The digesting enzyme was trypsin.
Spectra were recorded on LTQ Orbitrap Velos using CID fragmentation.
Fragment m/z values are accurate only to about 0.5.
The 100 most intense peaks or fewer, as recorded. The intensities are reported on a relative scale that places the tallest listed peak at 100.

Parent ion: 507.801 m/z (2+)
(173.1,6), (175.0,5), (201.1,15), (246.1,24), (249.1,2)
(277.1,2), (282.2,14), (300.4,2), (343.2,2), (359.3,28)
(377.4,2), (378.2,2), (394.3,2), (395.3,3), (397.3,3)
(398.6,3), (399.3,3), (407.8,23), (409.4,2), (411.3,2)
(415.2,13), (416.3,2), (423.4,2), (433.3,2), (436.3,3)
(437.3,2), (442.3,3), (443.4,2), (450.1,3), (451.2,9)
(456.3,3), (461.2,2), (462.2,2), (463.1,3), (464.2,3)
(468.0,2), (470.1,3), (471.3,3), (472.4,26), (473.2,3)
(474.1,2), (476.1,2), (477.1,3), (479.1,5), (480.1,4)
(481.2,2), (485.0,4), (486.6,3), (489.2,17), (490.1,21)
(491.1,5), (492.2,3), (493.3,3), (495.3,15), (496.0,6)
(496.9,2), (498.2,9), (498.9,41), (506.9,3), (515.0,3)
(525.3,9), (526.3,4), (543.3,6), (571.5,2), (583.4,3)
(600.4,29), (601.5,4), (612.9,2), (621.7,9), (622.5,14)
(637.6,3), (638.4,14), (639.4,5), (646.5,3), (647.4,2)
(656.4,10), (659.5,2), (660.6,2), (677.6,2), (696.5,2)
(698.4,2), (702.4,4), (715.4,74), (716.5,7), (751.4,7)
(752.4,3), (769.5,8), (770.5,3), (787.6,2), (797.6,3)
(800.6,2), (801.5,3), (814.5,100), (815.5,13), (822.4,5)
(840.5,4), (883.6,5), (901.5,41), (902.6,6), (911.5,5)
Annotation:
201.1	b2
246.1	y2
282.2	b3-H2O
359.3	y3
397.3	b4-H2O
407.8	y7++
415.2	b4
416.3	b4 iso1
451.2	y8++
472.4	y4
473.2	y4 iso1
498.9	precursor-H2O++
525.3	b5-H2O
543.3	b5
600.4	y5
601.5	y5 iso1
638.4	b6-H2O
656.4	b6
698.4	y6-NH3
715.4	y6
716.5	y6 iso1
751.4	b7-H2O
769.5	b7
770.5	b7 iso1
814.5	y7
815.5	y7 iso1
840.5	b8
901.5	y8
902.6	y8 iso1
Assignment: ISVDQLLAR (99%)
Mods: none | Intensity explained: 66% | Cleavages seen: 8 of 8